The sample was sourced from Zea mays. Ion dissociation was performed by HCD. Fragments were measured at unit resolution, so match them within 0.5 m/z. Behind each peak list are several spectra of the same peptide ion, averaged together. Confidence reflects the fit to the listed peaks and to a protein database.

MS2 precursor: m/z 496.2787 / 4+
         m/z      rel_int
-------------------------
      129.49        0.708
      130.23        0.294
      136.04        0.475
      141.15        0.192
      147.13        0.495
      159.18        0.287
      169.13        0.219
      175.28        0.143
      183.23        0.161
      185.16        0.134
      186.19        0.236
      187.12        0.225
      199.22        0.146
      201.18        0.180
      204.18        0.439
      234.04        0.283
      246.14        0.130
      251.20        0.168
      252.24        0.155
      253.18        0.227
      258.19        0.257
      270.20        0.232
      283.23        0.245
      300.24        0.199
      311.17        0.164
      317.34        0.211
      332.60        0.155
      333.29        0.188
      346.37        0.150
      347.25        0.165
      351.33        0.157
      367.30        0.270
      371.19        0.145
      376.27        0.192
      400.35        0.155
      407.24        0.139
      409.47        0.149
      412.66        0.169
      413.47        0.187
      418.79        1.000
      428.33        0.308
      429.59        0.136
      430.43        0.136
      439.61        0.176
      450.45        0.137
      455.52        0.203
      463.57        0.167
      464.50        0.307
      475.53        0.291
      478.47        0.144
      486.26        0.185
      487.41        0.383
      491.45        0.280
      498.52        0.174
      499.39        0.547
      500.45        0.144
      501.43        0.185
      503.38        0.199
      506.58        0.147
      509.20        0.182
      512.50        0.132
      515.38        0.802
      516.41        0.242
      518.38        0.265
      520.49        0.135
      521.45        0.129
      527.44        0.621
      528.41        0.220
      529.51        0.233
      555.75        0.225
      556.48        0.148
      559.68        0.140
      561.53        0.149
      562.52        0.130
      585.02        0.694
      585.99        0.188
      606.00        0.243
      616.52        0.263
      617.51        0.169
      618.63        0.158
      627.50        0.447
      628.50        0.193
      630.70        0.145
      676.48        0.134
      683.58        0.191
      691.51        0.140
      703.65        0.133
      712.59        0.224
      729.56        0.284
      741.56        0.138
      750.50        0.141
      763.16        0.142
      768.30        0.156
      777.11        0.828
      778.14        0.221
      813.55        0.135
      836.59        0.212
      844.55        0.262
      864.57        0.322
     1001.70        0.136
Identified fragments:
147.13  y1+
186.19  y2-H2O+ or b3++
204.18  y2+
270.20  b2+
300.24  y3-NH3+
317.34  y3+
376.27  b7++
418.79  b11+++
428.33  b4+
430.43  y4+
491.45  y9++
499.39  a5+
501.43  b9++
527.44  b5+
528.41  b5+ iso1
616.52  y6+ or y11++
627.50  b11++
712.59  b13++
729.56  y7+
777.11  b14++
844.55  y8+
864.57  b8+
1001.70  b9+
Top hit: RLTGVHSLHHDLGELLGK [almost certain]
Modifications: none
Formula: C87H144N28O25
Calculated monoisotopic mass: 1981.0857 Da
Bond coverage: 13 of 17